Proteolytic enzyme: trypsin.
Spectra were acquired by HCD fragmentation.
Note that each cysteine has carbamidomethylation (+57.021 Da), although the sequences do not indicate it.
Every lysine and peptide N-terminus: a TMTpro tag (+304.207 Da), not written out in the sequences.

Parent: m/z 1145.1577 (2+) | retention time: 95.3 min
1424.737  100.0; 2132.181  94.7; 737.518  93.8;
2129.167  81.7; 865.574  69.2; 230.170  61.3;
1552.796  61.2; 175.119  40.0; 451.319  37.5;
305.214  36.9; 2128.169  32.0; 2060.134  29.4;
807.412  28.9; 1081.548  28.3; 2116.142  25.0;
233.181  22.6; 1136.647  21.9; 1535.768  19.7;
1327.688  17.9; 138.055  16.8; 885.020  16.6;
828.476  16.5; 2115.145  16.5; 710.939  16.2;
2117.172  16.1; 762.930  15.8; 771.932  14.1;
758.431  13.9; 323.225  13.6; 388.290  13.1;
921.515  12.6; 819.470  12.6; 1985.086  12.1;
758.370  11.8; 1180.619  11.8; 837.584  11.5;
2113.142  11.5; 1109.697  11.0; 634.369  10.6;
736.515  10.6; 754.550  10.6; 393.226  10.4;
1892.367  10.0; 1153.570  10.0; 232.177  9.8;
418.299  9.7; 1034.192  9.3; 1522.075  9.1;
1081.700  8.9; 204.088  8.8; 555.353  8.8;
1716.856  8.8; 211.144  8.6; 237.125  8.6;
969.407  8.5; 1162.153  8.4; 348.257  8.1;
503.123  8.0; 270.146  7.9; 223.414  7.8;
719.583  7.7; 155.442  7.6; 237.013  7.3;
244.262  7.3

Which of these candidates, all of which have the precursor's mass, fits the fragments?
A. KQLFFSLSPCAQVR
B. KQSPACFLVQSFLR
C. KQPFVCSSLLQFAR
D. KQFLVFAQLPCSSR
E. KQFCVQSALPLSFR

C = KQPFVCSSLLQFAR.

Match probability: 99%
Assignments: y1 at 175.12, intact tag at 305.21, y3 at 393.23, y5 at 634.37, b1 at 737.52, b8-H2O++ at 762.93, b8++ at 771.93, b9-H2O++ at 819.47, b9++ at 828.48, a2 at 837.58, b2 at 865.57, b10++ at 885.02, y8 at 921.52, y9 at 1081.55, a4 at 1081.70, b4 at 1109.70, precursor-NH3++ at 1136.65, y10 at 1180.62, y11 at 1327.69, y12 at 1424.74, y13-NH3 at 1535.77, y13 at 1552.80